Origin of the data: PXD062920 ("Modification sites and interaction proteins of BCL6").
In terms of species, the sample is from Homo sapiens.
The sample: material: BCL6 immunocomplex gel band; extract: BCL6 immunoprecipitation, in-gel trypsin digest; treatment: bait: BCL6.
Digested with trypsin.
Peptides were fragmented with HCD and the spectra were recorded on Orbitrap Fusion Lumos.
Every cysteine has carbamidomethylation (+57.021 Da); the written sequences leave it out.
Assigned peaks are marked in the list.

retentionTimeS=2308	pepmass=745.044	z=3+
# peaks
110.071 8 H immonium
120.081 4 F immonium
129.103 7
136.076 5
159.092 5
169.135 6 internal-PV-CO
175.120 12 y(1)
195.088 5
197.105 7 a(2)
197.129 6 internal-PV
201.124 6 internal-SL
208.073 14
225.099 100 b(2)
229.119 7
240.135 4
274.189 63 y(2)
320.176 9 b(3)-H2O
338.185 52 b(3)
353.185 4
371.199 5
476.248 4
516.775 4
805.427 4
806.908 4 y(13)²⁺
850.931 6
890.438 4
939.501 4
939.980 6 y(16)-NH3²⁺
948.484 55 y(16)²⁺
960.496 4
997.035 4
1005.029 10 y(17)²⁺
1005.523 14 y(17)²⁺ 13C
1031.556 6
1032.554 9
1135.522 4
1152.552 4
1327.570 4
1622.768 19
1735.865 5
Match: SHLPVSSLLFSDEEFRDVR
Confidence: 90%
Modifications: none
Molecular formula: C99H153N27O32
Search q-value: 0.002
Species: Homo sapiens
Stretches of unproven order: S1-H2, P4-S6, S7-D17